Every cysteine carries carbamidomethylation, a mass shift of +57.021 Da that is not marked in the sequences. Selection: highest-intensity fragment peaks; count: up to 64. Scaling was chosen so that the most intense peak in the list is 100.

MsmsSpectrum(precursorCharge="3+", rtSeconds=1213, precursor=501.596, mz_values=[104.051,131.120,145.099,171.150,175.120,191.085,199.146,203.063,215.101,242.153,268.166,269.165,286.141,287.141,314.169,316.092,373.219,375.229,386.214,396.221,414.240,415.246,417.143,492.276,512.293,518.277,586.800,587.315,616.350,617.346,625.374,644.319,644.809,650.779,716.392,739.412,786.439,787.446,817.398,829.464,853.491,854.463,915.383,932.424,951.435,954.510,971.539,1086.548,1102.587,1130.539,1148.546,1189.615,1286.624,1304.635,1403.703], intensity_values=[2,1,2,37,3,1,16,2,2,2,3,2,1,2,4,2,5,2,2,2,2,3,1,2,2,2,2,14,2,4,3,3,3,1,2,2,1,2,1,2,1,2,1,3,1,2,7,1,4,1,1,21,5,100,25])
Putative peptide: VVDSMTNNLRPTR [99%]
Mods: none; Formula: C61H107N21O21S; Theoretical neutral mass: 1501.7671 Da; Intensity explained: 75%; Cleavages seen: 7 of 12; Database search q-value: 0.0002; Protein match: Pyruvate kinase (LOC101509508, A0A1S2XXR3); Location: 314-326; Protein's organism: Cicer arietinum; Precursor neutral mass: 1501.766 Da
Fragment matches: 175.120 is y(1), 373.219 is y(3), 971.539 is y(8), 1102.587 is y(9), 1189.615 is y(10), 1304.635 is y(11), 1403.703 is y(12), 199.146 is b(2), 314.169 is b(3), 512.293 is y(4)-17, 625.374 is y(5)-17, 739.412 is y(6)-17, 954.510 is y(8)-17, 586.800 is y(10)-17(2+), 1286.624 is y(11)-18, 644.319 is y(11)-17(2+), 171.150 is a(2), 215.101 is int. VD, 104.051 is imm(M)

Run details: The sample derives from Cicer arietinum. Phenol extraction with methanolic ammonium acetate precipitation, TFE-based in-solution trypsin digestion, TiO2 phosphopeptide enrichment; LC-MS/MS on TripleTOF 6600. The sample: material: seed; extract: TiO2 phosphopeptide enrichment. The protease here was trypsin. Acquisition was done on TripleTOF 6600.